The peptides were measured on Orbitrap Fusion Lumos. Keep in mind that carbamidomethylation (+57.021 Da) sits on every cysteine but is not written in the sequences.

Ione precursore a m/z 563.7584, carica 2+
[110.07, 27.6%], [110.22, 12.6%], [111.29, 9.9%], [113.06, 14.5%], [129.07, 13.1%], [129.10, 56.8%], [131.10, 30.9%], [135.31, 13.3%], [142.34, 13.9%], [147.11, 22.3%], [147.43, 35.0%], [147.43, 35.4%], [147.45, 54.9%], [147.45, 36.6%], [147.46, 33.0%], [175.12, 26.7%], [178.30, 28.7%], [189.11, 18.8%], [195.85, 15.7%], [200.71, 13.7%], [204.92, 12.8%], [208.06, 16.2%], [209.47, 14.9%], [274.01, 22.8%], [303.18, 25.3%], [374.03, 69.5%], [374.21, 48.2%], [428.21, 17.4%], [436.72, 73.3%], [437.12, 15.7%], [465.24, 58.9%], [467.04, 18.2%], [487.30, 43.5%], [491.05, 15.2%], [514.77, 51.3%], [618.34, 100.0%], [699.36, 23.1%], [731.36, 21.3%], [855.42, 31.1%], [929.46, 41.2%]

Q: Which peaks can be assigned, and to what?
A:
y5	618.34
y8-H3PO4²⁺	436.72
y9-H3PO4²⁺	465.24
a2	129.10
p-H3PO4²⁺	514.77
y3	374.21
y4	487.30
y9-H3PO4	929.46
y1	175.12
y2	303.18

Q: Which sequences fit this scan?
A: VGS(+79.97)GQMLAQR
Match probability: 0.99

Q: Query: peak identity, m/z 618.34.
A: Ion y5 is the peak at m/z 618.34: the last 5 residues (MLAQR), charge 1+.

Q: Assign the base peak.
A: The annotation at m/z 618.34 is y5, which stands for the last 5 residues (MLAQR), charge 1+.

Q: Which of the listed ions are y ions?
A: y1, y2, y3, y4 and y5.

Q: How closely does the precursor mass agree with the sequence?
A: The computed m/z is 563.7574; the error is therefore +1.8 ppm.